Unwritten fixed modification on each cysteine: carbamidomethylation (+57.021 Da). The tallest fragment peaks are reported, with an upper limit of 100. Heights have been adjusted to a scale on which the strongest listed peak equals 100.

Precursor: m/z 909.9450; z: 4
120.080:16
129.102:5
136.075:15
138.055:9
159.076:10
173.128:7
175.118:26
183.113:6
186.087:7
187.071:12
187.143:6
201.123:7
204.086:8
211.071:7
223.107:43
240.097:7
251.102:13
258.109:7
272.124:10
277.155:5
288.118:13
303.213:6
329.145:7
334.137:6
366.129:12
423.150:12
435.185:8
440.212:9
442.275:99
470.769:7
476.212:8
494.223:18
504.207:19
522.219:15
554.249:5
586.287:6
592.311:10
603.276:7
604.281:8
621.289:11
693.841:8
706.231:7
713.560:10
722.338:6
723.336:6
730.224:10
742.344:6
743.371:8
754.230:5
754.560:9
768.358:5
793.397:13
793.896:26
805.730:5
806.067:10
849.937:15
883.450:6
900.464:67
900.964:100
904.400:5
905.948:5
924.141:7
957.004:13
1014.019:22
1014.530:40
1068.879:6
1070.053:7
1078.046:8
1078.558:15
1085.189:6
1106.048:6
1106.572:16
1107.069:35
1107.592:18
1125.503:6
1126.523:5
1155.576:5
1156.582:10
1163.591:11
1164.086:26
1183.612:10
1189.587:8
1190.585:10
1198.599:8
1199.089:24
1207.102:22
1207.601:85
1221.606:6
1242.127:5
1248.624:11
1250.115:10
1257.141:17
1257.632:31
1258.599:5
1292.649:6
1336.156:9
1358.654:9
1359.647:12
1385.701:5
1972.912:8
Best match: SYDGVVTSSASAVSNGQNITITVSDQDLNRDPAVR
P(correct): 0.99
PTMs: none | Molecular formula: C150H246N46O59 | Mass error: -4.2 ppm | Backbone bonds with an ion: 20 of 34 | Organism: Nitrososphaera viennensis
Peak identities: 136.075 is imm(Y) | 175.118 is y1 | 223.107 is a2 | 251.102 is b2 | 272.124 is internal-DGV | 366.129 is b3 | 423.150 is b4 | 435.185 is internal-YDGV | 442.275 is y4 | 470.769 is y8²⁺ | 494.223 is a5 | 504.207 is b5-H2O | 522.219 is b5 | 592.311 is y10²⁺ | 603.276 is b6-H2O | 621.289 is b6 | 722.338 is b7 | 793.397 is y14²⁺ | 849.937 is y15²⁺ | 900.464 is y16²⁺ | 900.964 is y16²⁺ isotope | 957.004 is y17²⁺ | 1014.019 is y18²⁺ | 1078.046 is y19²⁺ | 1106.572 is y20²⁺ | 1107.069 is y20²⁺ isotope | 1125.503 is b12 | 1163.591 is y21²⁺ | 1164.086 is y21²⁺ isotope | 1183.612 is y10 | 1198.599 is y22-NH3²⁺ | 1207.102 is y22²⁺

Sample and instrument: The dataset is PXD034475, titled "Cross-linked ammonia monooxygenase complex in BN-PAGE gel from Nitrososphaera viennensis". The sample analysed here came from Nitrososphaera viennensis EN76. Membranes from ultracentrifugation, DDM extraction, BN-PAGE; AMO band cut and cross-linked in-gel with DSSO, trypsin digestion; nano-LC (UltiMate 3000 RSLC) on Q Exactive HF-X, with or without FAIMS at CV -40/-55/-70 V. Sample conditions: strain: EN76; material: membrane protein complex (ammonia monooxygenase band); treatment: DSSO cross-linking; medium: freshwater medium with ammonium chloride and pyruvate, continuous culture; extract: DDM membrane extract, BN-PAGE band 7. Proteins were subjected to digestion with trypsin. Acquired with HCD fragmentation.